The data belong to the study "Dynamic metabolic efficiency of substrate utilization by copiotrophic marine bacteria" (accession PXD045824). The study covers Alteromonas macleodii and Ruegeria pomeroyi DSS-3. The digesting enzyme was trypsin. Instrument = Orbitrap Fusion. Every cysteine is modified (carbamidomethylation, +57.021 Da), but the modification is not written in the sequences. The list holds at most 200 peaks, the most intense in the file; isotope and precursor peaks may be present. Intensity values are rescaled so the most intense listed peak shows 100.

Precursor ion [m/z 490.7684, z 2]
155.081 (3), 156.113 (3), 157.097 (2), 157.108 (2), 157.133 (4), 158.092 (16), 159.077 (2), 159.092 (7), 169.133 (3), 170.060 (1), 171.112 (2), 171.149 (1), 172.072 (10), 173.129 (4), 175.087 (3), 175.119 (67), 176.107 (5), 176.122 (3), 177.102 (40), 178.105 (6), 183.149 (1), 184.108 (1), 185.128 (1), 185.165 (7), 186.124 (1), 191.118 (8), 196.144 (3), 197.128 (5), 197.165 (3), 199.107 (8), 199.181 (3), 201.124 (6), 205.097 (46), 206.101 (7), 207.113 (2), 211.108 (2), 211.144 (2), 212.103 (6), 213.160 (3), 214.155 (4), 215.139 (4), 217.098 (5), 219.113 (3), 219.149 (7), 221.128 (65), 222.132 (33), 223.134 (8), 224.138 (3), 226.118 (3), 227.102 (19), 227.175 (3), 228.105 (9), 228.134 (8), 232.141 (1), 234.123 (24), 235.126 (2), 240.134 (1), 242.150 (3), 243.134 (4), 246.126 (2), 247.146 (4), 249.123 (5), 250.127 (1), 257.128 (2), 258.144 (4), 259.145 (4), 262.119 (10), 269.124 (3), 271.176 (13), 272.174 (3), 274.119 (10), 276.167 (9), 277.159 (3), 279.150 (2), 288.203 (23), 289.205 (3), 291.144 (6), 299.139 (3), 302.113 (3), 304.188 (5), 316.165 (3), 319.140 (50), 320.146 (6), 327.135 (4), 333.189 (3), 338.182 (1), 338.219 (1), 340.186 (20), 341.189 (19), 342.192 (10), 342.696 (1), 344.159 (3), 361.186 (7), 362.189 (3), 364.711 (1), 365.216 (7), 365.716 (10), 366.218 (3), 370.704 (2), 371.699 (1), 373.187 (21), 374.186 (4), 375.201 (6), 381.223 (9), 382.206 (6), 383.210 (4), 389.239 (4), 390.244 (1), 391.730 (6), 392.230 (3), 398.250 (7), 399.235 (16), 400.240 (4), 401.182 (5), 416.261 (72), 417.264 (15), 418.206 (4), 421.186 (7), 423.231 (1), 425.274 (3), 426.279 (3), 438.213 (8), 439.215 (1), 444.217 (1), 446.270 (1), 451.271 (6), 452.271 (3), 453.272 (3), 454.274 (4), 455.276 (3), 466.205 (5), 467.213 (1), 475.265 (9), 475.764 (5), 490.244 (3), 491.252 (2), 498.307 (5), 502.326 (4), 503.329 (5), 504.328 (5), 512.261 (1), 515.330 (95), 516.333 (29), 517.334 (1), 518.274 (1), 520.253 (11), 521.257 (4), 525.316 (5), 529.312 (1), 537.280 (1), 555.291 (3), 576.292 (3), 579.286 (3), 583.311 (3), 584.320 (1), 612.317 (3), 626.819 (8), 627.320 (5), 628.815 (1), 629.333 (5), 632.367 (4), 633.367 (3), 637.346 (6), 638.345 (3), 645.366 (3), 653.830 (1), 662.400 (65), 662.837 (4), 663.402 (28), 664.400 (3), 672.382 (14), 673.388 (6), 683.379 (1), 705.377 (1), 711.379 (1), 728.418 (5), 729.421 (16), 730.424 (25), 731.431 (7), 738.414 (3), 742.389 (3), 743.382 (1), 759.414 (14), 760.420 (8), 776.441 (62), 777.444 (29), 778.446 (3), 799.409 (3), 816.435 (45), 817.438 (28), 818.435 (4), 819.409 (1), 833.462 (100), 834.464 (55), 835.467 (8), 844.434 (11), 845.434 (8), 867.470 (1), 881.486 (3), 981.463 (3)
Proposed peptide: FGNFVQIR
Confidence: 0.99
PTMs: none
Monoisotopic mass: 979.5240 Da
Precursor error: -1.7 ppm
Stretches of unproven order: none
Fragment annotation: y1 = 175.119, y2 = 288.203, y3 = 416.261, y4 = 515.330, y5 = 662.400, y6 = 776.441, y7 = 833.462, b2 = 205.097, b3 = 319.140, b4 = 466.205, y1-H2O = 157.108, y1-NH3 = 158.092, y2-NH3 = 271.176, y3-H2O = 398.250, y3-NH3 = 399.235, y4-NH3 = 498.307, y5-NH3 = 645.366, y6-NH3 = 759.414, y7-NH3 = 816.435, b3-NH3 = 302.113, a2 = 177.102, a3 = 291.144, a4 = 438.213, internal GN = 172.072, internal QI-CO = 214.155, internal FV-CO = 219.149, internal VQ = 228.134, internal NF-CO = 234.123, internal QI = 242.150, internal FV = 247.146, internal NF = 262.119, internal NFV = 361.186, internal FVQ = 375.201, internal GNFV = 418.206, y1 isotope = 176.122, a2 isotope = 178.105, b2 isotope = 206.101, internal NF-CO isotope = 235.126, y2 isotope = 289.205, b3 isotope = 320.146, internal NFV isotope = 362.189, y3-NH3 isotope = 400.240, y3 isotope = 417.264, a4 isotope = 439.215, b4 isotope = 467.213, y4 isotope = 516.333, y4 2nd isotope = 517.334, y5 isotope = 663.402, y5 2nd isotope = 664.400, y6-NH3 isotope = 760.420, y6 isotope = 777.444, y6 2nd isotope = 778.446, y7-NH3 isotope = 817.438, y7-NH3 2nd isotope = 818.435, y7 isotope = 834.464, y7 2nd isotope = 835.467